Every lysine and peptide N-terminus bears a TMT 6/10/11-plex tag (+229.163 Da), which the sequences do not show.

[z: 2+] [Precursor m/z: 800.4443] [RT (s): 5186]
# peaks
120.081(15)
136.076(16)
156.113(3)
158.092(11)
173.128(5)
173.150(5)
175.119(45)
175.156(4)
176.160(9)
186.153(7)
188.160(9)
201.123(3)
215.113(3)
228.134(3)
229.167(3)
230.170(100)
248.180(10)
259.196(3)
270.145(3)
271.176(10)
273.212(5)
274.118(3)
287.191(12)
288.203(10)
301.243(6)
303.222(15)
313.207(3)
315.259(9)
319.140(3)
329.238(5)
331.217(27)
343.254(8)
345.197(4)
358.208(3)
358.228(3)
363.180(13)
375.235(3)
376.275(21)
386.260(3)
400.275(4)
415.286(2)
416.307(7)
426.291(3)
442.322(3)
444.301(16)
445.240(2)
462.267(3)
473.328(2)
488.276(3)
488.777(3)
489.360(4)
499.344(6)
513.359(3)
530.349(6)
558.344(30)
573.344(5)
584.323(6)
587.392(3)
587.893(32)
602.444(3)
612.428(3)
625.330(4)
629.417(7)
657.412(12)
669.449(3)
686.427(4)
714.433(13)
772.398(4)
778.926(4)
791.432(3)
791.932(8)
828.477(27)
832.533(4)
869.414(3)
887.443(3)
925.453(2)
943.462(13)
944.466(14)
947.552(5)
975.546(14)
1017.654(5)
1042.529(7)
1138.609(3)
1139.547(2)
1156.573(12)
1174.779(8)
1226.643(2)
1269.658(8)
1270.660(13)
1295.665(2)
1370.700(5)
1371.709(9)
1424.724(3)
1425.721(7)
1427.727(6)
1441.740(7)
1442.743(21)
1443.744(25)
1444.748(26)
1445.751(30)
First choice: TLNVGNFYSSLR, strong, 90%
Elemental formula: C69[13C]4H115N18[15N]O21 | Monoisotopic mass: 1598.8619 Da | Precursor error: +7.6 ppm | Intensity explained: 53% | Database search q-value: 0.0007 | From protein: LDL receptor protein 1, isoform F (LRP1, A0A0B4KFD1) | Precursor neutral mass: 1598.874 Da
Ions assigned:
- immonium F, 120.081
- immonium Y, 136.076
- y1-NH3, 158.092
- y1, 175.119
- intact tag, 230.170
- y2-NH3, 271.176
- y2, 288.203
- a1, 303.222
- internal GNF, 319.140
- b1, 331.217
- y3-NH3, 358.208
- y3, 375.235
- a2, 416.307
- b2-H2O, 426.291
- b2, 444.301
- y4-NH3, 445.240
- y4, 462.267
- a3, 530.349
- b3, 558.344
- y5, 625.330
- a4, 629.417
- b4, 657.412
- b5, 714.433
- y6, 772.398
- parent-H2O++, 791.432
- parent-NH3++, 791.932
- b6, 828.477
- y7-NH3, 869.414
- y8-H2O, 925.453
- y8, 943.462
- y8 M+1, 944.466
- a7, 947.552
- b7, 975.546
- y9, 1042.529
- b8, 1138.609
- y10-NH3, 1139.547
- y10, 1156.573
- y11, 1269.658

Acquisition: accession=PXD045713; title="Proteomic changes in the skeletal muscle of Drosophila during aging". Organism of origin: Drosophila melanogaster. The sample: run type: fraction series; strain: w1118; material: thorax (skeletal muscle), male; mixed conditions: age 1 week and 8 weeks; fraction: 7. Digestion protease: trypsin. How were the spectra acquired? On Orbitrap Fusion, using HCD.